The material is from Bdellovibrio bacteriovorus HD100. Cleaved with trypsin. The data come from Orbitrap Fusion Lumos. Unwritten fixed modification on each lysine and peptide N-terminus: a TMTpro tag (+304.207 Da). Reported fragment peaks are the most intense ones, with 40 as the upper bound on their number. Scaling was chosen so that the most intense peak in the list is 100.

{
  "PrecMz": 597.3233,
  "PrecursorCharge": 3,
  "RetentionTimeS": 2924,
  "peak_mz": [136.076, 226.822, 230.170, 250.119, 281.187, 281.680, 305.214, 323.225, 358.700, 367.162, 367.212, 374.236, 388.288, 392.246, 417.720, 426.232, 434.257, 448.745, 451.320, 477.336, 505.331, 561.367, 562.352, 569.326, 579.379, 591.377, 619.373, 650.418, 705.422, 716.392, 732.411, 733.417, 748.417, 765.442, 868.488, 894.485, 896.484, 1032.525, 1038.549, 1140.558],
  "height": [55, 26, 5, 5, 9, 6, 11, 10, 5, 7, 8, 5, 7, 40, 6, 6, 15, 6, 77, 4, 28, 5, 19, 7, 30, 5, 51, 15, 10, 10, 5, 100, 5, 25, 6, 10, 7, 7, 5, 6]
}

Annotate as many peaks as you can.
451.320 -> y1, 579.379 -> y2, 650.418 -> y3, 765.442 -> y4, 894.485 -> y5, 392.246 -> b1, 505.331 -> b2, 619.373 -> b3, 733.417 -> b4, 896.484 -> b5, 1140.558 -> b7, 561.367 -> y2-H2O, 562.352 -> y2-NH3, 281.680 -> y2-NH3++, 748.417 -> y4-NH3, 716.392 -> b4-NH3, 477.336 -> a2, 591.377 -> a3, 705.422 -> a4, 868.488 -> a5, 136.076 -> Y immonium, 305.214 -> intact tag

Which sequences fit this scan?
* SLNNYEDAQK: 99%

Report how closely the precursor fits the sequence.
A theoretical m/z of 597.3241 puts the error at -1.3 ppm.

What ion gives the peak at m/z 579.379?
m/z 579.379: y2, the last 2 residues (QK), charge 1+.

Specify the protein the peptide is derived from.
Putative hemagglutinin/hemolysin-related protein (Bd0688, Q6MQ00), residues 845 to 854.

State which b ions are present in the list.
b1, b2, b3, b4, b5 and b7.